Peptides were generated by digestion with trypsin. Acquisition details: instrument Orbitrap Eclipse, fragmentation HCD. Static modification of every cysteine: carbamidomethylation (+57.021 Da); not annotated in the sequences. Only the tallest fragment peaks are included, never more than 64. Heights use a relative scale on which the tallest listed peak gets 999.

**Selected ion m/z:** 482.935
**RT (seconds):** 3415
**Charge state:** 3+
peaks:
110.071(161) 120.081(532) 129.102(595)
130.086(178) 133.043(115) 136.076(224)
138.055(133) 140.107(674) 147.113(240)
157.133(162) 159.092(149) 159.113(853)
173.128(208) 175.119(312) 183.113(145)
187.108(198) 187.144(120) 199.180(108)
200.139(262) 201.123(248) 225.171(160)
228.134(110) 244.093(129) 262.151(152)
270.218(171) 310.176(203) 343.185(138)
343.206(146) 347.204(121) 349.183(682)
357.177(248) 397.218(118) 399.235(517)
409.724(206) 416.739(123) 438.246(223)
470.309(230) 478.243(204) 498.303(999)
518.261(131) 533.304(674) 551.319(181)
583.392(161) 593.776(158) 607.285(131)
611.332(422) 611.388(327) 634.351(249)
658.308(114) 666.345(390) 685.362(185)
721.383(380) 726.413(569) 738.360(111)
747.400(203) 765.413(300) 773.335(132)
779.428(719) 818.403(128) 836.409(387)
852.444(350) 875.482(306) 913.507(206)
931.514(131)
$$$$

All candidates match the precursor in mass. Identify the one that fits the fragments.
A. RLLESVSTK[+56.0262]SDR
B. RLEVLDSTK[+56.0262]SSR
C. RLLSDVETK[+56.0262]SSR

(B)

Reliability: probable, 90%
Fragment ions:
175.12: y1
262.15: y2
349.18: y3
533.30: y4
634.35: y5
721.38: y6
836.41: y7
399.24: b3
498.30: b4
611.39: b5
726.41: b6
818.40: y7-H2O
470.31: a4
583.39: a5